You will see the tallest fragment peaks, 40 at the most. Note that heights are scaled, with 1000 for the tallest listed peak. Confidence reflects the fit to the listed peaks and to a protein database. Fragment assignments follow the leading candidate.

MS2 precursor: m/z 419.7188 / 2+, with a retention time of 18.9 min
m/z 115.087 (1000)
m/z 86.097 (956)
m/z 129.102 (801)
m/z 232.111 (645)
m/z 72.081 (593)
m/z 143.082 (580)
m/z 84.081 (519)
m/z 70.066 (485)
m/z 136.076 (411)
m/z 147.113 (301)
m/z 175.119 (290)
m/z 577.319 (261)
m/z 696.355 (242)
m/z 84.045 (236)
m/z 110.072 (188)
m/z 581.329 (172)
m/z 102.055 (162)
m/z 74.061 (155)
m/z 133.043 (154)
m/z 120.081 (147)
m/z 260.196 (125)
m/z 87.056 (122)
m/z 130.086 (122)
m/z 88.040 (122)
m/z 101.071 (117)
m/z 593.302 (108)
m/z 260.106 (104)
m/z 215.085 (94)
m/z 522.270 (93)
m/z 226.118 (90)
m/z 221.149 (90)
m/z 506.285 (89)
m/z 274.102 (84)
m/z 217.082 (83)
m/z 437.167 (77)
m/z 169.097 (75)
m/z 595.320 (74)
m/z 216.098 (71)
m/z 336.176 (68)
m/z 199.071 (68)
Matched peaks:
115.087 → a2
86.097 → Imm-L/I
129.102 → y1-H2O
143.082 → b2
84.081 → Imm-K-NH3
136.076 → Imm-Y
147.113 → y1
696.355 → y6
581.329 → y5
74.061 → Imm-T
260.196 → y2
130.086 → y1-NH3
88.040 → Imm-D
274.102 → DGT internal
437.167 → DGTY internal
Sequence: AADGTYIK [very high, 98%]
Modified residues: none
Elemental formula: C37H59N9O13
Calculated monoisotopic mass: 837.4232 Da
Mass error: -0.2 ppm
Explained intensity: 56%
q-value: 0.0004
From protein: Ribosomal protein L3 (GL50803_0016525, A8BRZ3)
Location: 137-144

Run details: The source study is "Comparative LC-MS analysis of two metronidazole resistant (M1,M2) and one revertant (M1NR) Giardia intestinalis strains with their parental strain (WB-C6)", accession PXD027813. Sample source (organism): Giardia lamblia ATCC 50803. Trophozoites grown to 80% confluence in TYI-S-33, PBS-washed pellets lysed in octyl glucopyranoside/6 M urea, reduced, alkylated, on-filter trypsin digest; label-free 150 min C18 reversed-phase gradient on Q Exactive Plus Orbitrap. enzyme=trypsin. Acquired on Q Exactive Plus with HCD.